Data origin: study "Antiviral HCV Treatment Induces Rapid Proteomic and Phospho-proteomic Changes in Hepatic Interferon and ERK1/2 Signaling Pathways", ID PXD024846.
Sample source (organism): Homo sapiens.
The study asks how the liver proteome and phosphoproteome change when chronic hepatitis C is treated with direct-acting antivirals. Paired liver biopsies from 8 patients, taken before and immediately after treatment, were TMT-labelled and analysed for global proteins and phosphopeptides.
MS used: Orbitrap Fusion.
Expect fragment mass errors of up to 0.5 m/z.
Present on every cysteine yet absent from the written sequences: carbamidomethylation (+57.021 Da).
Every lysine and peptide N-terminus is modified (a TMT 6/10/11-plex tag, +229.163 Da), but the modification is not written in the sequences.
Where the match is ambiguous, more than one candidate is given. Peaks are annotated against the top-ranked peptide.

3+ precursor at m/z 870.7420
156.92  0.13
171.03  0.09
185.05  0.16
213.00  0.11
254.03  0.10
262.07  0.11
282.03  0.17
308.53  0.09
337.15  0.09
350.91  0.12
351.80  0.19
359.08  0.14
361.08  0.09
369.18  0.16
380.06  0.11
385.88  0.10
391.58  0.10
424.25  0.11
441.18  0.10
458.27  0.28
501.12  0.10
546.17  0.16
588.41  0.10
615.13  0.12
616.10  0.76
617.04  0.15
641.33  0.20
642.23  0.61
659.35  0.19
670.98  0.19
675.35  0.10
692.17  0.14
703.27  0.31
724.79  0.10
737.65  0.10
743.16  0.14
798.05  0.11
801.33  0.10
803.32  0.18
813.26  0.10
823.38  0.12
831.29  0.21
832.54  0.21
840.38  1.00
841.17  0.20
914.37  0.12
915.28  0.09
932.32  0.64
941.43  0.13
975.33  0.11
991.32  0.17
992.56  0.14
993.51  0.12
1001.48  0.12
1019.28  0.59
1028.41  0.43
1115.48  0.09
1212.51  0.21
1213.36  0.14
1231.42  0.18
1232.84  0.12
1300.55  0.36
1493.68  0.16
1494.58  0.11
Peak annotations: y2 +SR at 262.07, y3 +V at 361.08, y4 +P at 458.27, y6 +PS at 642.23, y8 +PT at 840.38, y9 +T at 941.43, y10 +S at 1028.41, y11 +S at 1115.48, y12 +P at 1212.51, b3 +ASL at 501.12, b5 +DS at 703.27, b6 +Q at 831.29, b7 +T at 932.32, b8 +S at 1019.28, b10 +PD at 1231.42, y1-H2O at 156.92, y4-NH3 at 441.18, y13-H3PO4^2 at 641.33, b6-H2O at 813.26, b7-H2O at 914.37, b8-H2O at 1001.48, b11-H3PO4 at 1300.55, a6 at 803.32, b4 or b10^2 at 616.10, y7 or b13-H3PO4^2 at 743.16, b7-H2O iso1 at 915.28, y12 iso1 at 1213.36
Top hit: ASLDSQTSPDS[Phospho]PSSTPTPSPVSR
Estimated confidence: 0.95
PTMs: phosphorylation on S11
Formula: C102[13C]4H174N28[15N]O45P
Share of listed intensity explained: 60%
Species: Homo sapiens
Measured neutral mass: 2609.204 Da